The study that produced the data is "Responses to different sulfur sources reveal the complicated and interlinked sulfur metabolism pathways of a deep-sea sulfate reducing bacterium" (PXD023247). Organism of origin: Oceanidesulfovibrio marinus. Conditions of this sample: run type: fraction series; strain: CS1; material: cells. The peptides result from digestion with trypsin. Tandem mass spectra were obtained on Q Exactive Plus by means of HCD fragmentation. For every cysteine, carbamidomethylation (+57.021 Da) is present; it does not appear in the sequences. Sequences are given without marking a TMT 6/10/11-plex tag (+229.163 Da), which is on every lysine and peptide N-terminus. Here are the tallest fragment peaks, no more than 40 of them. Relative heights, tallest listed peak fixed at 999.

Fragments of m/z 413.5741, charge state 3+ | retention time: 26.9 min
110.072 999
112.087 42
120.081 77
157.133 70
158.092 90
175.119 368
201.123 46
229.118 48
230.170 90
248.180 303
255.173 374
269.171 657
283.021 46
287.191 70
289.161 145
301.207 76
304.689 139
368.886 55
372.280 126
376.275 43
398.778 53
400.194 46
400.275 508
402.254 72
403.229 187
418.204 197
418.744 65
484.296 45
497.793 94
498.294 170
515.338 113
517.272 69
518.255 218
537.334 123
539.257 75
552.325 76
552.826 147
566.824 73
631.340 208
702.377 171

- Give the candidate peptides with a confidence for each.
  GLHALDLDR, probability 99%

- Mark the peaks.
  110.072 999 Imm-H
112.087 42 Imm-R-NH3
120.081 77 unknown
157.133 70 unknown
158.092 90 y1-NH3
175.119 368 y1
201.123 46 int. LD-CO
229.118 48 int. LD
230.170 90 cleaved tag
248.180 303 unknown
255.173 374 unknown
269.171 657 b3++
283.021 46 unknown
287.191 70 b1
289.161 145 unknown
301.207 76 unknown
304.689 139 b4++
368.886 55 unknown
372.280 126 a2
376.275 43 unknown
398.778 53 unknown
400.194 46 unknown
400.275 508 b2
402.254 72 unknown
403.229 187 y3
418.204 197 unknown
418.744 65 b6++
484.296 45 unknown
497.793 94 unknown
498.294 170 unknown
515.338 113 unknown
517.272 69 unknown
518.255 218 y4
537.334 123 b3
539.257 75 unknown
552.325 76 unknown
552.826 147 unknown
566.824 73 unknown
631.340 208 y5
702.377 171 y6

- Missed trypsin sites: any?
  There are none.

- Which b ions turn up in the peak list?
  b1, b2, b3, b4 and b6.